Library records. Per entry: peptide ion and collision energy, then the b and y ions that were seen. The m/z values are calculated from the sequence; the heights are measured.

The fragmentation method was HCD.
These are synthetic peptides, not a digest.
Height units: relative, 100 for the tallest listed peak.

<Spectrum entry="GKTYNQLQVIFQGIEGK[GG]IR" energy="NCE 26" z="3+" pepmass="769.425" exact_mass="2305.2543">
<masses>175.119 186.124 288.203 443.759 467.243 507.788 516.777 573.319 581.322 587.362 637.864 646.854 687.399 710.883 716.405 739.394 751.428 795.936 805.420 829.489 860.457 886.510 933.479 1010.037 1010.552 1014.569 1032.547 1066.579 1145.631 1161.637 1274.722 1292.700</masses>
<heights>15.00 12.00 8.00 11.00 14.00 12.00 25.00 14.00 30.00 41.99 14.00 8.00 9.00 9.00 72.02 20.00 12.00 7.00 10.00 24.00 9.00 100.00 18.01 8.00 9.00 45.00 47.00 9.00 39.99 48.00 9.00 20.00</heights>
<ion>"y1" "b2" "y2" "y7^2" "b8^2" "y8^2" "b9^2" "b10^2" "y9^2" "y4" "y10^2" "b11^2" "y11^2" "b12^2" "y5" "b13^2" "y12^2" "b14^2" "b7" "y6" "b15^2" "y7" "b8" "b17^2" "y16^2" "y8" "b9" "b18^2" "b10" "y9" "y10" "b11"</ion>
</Spectrum>

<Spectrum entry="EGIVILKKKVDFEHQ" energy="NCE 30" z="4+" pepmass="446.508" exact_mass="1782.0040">
<masses>147.076 187.071 284.135 300.155 386.880 399.224 413.178 424.575 462.270 495.293 515.769 532.987 551.994 560.246 579.817 636.359 675.273 692.901 742.435 774.342 902.437 1030.532</masses>
<heights>93.99 3.00 16.00 3.00 3.00 2.00 5.00 26.00 96.00 100.00 23.00 8.00 18.99 16.00 47.00 72.02 13.00 33.01 18.01 9.00 12.00 6.00</heights>
<ion>"y1" "b2" "y2" "b3" "y9^3" "b4" "y3" "y10^3" "y11^3" "y12^3" "y8^2" "y13^3" "y14^3" "y4" "y9^2" "y10^2" "y5" "y11^2" "y12^2" "y6" "y7" "y8"</ion>
</Spectrum>

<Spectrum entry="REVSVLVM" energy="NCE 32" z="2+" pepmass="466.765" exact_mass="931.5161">
<masses>150.058 249.127 472.251 571.320 684.404 783.472</masses>
<heights>38.99 14.00 6.00 56.98 100.00 22.00</heights>
<ion>"y1" "y2" "b4" "b5" "b6" "b7"</ion>
</Spectrum>

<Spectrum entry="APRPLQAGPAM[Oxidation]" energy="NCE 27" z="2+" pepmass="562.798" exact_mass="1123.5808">
<masses>166.053 169.097 237.090 325.198 332.200 334.143 367.719 391.165 396.230 444.756 462.202 480.275 527.279 535.335 590.260 663.394 734.431 791.452 800.397 888.505 956.498 959.542</masses>
<heights>89.01 6.00 7.00 26.00 2.00 66.02 2.00 43.99 18.01 28.00 26.00 23.00 6.00 15.00 6.00 45.00 50.98 100.00 17.00 2.00 3.00 85.01</heights>
<ion>"y1" "b2" "y2" "b3" "b6^2" "y3" "b7^2" "y4" "b8^2" "b9^2" "y5" "b10^2" "y10^2" "b5" "y6" "b6" "b7" "b8" "y8" "b9" "y9" "b10"</ion>
</Spectrum>

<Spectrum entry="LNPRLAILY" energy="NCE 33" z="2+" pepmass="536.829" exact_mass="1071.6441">
<masses>182.081 228.134 295.165 333.208 389.750 665.409 778.493 845.524 891.577 959.567</masses>
<heights>60.99 17.00 28.00 6.00 4.00 38.99 100.00 70.02 41.99 5.00</heights>
<ion>"y1" "b2" "y2" "b6^2" "b7^2" "b6" "b7" "y7" "b8" "y8"</ion>
</Spectrum>

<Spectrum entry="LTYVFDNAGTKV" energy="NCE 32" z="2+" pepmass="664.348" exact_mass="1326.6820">
<masses>118.086 215.139 246.181 347.229 378.202 404.250 475.287 589.330 704.357 851.426 950.494 1113.557 1214.605</masses>
<heights>4.00 41.99 15.00 6.00 15.00 14.00 11.00 16.00 18.01 100.00 52.98 45.00 18.99</heights>
<ion>"y1" "b2" "y2" "y3" "b3" "y4" "y5" "y6" "y7" "y8" "y9" "y10" "y11"</ion>
</Spectrum>

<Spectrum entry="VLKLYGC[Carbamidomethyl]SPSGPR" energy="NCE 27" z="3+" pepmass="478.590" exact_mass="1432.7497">
<masses>175.119 213.160 257.143 272.172 300.659 329.193 341.255 416.225 417.731 454.339 461.247 490.716 513.278 600.310 611.306 617.402 667.848 674.424 760.341 817.362 834.454 921.486 980.425 1093.510</masses>
<heights>2.00 12.00 52.00 2.00 8.00 9.00 1.00 28.00 3.00 3.00 1.00 1.00 100.00 27.00 41.99 3.00 23.00 4.00 3.00 6.00 5.00 5.00 7.00 4.00</heights>
<ion>"y1" "b2" "y5^2" "y2" "y6^2" "y3" "b3" "y4" "b7^2" "b4" "b8^2" "y9^2" "y5" "y6" "y11^2" "b5" "y12^2" "b6" "y7" "y8" "b7" "b8" "y9" "y10"</ion>
</Spectrum>

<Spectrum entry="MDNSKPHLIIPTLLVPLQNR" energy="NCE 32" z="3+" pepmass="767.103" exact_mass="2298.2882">
<masses>175.119 247.075 289.162 314.182 361.118 363.716 405.682 417.220 448.150 462.224 518.766 530.305 575.308 623.834 627.357 674.358 726.426 730.900 787.442 810.356 836.976 839.510 923.440 952.594 1036.524 1053.641 1149.609 1150.694 1263.778 1460.793</masses>
<heights>5.00 8.00 2.00 10.00 3.00 1.00 3.00 3.00 3.00 17.00 21.00 4.00 9.00 2.00 100.00 10.00 28.00 5.00 1.00 4.00 1.00 22.00 8.00 9.00 14.00 8.00 25.00 48.00 4.00 2.00</heights>
<ion>"y1" "b2" "y2" "y5^2" "b3" "y6^2" "b7^2" "y3" "b4" "b8^2" "b9^2" "y4" "b10^2" "b11^2" "y5" "b12^2" "y6" "b13^2" "b14^2" "b7" "b15^2" "y7" "b8" "y8" "b9" "y9" "b10" "y10" "y11" "b13"</ion>
</Spectrum>

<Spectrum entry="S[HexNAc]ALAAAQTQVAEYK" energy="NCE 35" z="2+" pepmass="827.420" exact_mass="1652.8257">
<masses>147.113 310.176 439.219 510.256 609.324 737.383 838.430 966.489 1037.526 1108.563 1179.600 1292.684</masses>
<heights>23.00 60.99 30.00 96.00 66.99 47.00 99.02 54.00 100.00 66.02 66.02 14.00</heights>
<ion>"y1" "y2" "y3" "y4" "y5" "y6" "y7" "y8" "y9" "y10" "y11" "y12"</ion>
</Spectrum>

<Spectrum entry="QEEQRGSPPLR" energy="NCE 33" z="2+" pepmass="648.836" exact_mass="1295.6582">
<masses>175.119 258.108 385.256 387.151 391.735 408.186 455.764 456.712 482.309 505.239 520.286 569.341 626.362 671.311 815.364 1122.554</masses>
<heights>100.00 6.00 4.00 5.00 4.00 3.00 91.02 5.00 52.98 4.00 54.00 10.00 40.99 11.00 25.00 38.99</heights>
<ion>"y1" "b2" "y3" "b3" "y7^2" "b7^2" "y8^2" "b8^2" "y4" "b9^2" "y9^2" "y5" "y6" "b5" "b7" "b10"</ion>
</Spectrum>

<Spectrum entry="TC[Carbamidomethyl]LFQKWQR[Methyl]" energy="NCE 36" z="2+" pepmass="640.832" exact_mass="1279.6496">
<masses>189.135 262.086 317.193 375.170 453.751 503.272 510.293 590.308 631.367 759.426 906.494 1019.578 1092.530</masses>
<heights>91.02 91.02 11.00 31.01 13.00 42.99 12.00 16.00 41.99 60.01 100.00 54.98 12.00</heights>
<ion>"y1" "b2" "y2" "b3" "y6^2" "y3" "y7^2" "y8^2" "y4" "y5" "y6" "y7" "b8"</ion>
</Spectrum>

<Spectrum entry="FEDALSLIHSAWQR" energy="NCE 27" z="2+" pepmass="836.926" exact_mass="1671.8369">
<masses>175.119 277.118 392.145 463.182 489.257 549.296 560.294 576.266 605.838 641.357 647.326 663.298 698.870 763.392 776.383 784.385 889.467 897.469 1010.553 1026.526 1097.585 1113.557 1210.669 1396.733</masses>
<heights>11.11 11.11 16.66 27.78 11.11 16.66 11.11 11.11 11.11 22.22 44.43 11.11 27.78 5.55 11.11 100.00 11.11 55.57 27.78 16.66 66.65 5.55 16.66 11.11</heights>
<ion>"y1" "b2" "b3" "b4" "y3" "y9^2" "y4" "b5" "y10^2" "y11^2" "y5" "b6" "y12^2" "y13^2" "b7" "y6" "b8" "y7" "y8" "b9" "y9" "b10" "y10" "y12"</ion>
</Spectrum>